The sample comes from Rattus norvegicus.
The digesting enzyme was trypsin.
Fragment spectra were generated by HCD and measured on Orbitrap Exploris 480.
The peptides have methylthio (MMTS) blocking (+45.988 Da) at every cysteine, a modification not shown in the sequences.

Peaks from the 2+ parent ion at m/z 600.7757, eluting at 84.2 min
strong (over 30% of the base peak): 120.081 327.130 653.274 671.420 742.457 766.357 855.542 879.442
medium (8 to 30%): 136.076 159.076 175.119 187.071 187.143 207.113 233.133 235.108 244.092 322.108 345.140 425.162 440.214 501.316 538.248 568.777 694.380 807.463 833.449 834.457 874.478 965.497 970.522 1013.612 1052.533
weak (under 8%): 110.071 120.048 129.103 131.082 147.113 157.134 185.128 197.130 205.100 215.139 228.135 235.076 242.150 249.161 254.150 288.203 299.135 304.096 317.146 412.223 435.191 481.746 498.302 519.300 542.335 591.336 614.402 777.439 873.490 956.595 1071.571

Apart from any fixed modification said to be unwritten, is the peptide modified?
Yes. Present: oxidation on M3.

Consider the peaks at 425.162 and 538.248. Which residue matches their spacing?
Taking the difference yields 113.086, in agreement with leucine or isoleucine (L/I), residue mass 113.084.

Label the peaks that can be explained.
y_1 at 175.119, y_3 at 425.162, y_4 at 538.248, y_5 at 653.274, y_6 at 766.357, y_7 at 879.442, b_3 at 322.108, b_4 at 435.191, b_3-H2O at 304.096, precursor-CH4SO++ at 568.777

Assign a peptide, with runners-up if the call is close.
SSM(+15.99)ILDICTR (very high)